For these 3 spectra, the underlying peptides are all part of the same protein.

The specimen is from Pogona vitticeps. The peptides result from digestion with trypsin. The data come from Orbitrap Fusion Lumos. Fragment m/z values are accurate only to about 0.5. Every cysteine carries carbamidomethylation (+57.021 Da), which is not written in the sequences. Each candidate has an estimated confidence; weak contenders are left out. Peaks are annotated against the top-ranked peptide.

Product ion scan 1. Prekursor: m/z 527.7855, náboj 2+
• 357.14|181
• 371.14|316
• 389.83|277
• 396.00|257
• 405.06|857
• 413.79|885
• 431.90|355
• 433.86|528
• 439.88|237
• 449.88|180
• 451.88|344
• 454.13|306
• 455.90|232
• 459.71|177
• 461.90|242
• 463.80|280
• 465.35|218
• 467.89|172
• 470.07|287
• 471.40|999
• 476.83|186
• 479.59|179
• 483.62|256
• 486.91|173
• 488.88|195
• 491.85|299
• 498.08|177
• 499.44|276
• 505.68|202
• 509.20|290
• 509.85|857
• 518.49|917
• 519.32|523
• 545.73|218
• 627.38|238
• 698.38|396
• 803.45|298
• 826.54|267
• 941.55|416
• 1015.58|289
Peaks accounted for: 357.14 = b3, 371.14 = y3, 413.79 = y7(2+), 471.40 = y8(2+), 499.44 = y4, 518.49 = precursor-H2O(2+), 627.38 = y5, 698.38 = y6, 803.45 = b7-H2O, 826.54 = y7, 941.55 = y8
Likeliest peptide: IDQAQKHSK
ID confidence: 99%

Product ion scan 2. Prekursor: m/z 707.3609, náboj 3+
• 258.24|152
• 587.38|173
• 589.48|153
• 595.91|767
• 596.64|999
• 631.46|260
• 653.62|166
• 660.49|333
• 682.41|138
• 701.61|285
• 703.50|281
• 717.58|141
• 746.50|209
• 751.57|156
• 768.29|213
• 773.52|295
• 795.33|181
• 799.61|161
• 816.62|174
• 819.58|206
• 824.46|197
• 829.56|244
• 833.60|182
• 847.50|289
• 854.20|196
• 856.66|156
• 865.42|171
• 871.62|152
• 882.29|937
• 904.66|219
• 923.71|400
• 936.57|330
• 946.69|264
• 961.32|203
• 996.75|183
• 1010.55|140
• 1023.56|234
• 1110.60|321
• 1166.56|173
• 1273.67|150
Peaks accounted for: 258.24 = y2-NH3, 589.48 = y5, 660.49 = y6, 701.61 = precursor-H2O(3+), 746.50 = b8, 773.52 = y7, 829.56 = b9-H2O, 847.50 = b9, 904.66 = y17(2+), 923.71 = b18(2+), 936.57 = y8, 961.32 = y18(2+), 996.75 = y19(2+), 1010.55 = b10, 1023.56 = y9, 1110.60 = y10, 1166.56 = b12-H2O, 1273.67 = y11
Likeliest peptide: KALSSMGATYSSYLAKADQK
ID confidence: 99%

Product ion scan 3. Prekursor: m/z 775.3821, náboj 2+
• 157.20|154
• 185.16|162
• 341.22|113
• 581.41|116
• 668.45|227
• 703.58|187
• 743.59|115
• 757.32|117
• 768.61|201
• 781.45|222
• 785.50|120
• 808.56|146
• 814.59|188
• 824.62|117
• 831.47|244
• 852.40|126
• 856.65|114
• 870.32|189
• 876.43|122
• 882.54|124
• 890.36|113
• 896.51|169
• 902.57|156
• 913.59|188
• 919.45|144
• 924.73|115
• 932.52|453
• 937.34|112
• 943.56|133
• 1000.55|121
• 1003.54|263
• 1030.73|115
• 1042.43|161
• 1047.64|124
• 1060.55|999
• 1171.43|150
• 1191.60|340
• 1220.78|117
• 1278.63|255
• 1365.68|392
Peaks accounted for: 157.20 = a2, 185.16 = b2, 341.22 = b4-H2O, 581.41 = y5, 668.45 = y6, 831.47 = y7, 882.54 = b9, 932.52 = y8, 1003.54 = y9, 1060.55 = y10, 1191.60 = y11, 1278.63 = y12, 1365.68 = y13
Likeliest peptide: ALSSMGATYSSYLAK
ID confidence: 99%

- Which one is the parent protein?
  Troponin T, fast skeletal muscle (TNNT3, A0ABM5FL80).

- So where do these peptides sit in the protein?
  KALSSMGATYSSYLAKADQK (128-147), ALSSMGATYSSYLAK (129-143), IDQAQKHSK (218-226).

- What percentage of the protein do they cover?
  The peptides cover 29 of the 239 residues, i.e. 12%.